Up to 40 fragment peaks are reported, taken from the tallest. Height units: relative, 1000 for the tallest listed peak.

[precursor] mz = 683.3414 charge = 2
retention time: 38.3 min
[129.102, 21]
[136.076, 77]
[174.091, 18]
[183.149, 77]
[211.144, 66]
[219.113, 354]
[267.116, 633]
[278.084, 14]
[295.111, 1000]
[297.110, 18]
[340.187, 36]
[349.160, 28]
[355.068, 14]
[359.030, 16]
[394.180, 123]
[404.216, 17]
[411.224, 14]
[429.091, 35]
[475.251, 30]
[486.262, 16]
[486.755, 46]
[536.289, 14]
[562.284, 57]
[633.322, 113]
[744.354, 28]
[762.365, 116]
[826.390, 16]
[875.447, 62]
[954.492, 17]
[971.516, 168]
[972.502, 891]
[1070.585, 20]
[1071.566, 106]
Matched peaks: [(404.22, "y3"), (475.25, "y4"), (562.28, "y5"), (633.32, "y6"), (762.37, "y7"), (875.45, "y8"), (972.50, "y9"), (486.76, "y9^2"), (1071.57, "y10"), (536.29, "y10^2"), (295.11, "b2"), (394.18, "b3"), (129.10, "y1-H2O"), (744.35, "y7-H2O"), (954.49, "y9-H2O"), (267.12, "a2"), (183.15, "int. PL-CO"), (211.14, "int. PL"), (340.19, "int. PLQ[+0.9840]"), (411.22, "int. PLQ[+0.9840]A"), (136.08, "imm Y")]
Putative IDs:
#1 YMVPLQ[+0.9840]ASAQEK | secure, 99%
Chemical formula: C60H96N14O20S; Calculated mass: 1364.6646 Da; Error: +2.7 ppm; Matched intensity: 83%; Backbone bonds with an ion: 8 of 11; Protein match: Solute carrier family 22 member 6 (SLC22A6, Q4U2R8); Location: 549-560; Organism: Homo sapiens; Precursor neutral mass: 1364.668 Da; Order not shown by the fragments: Y1-M2, Q10-K12

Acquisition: organism=Homo sapiens. The peptides come from proteins digested with trypsin. Fragmentation method: HCD.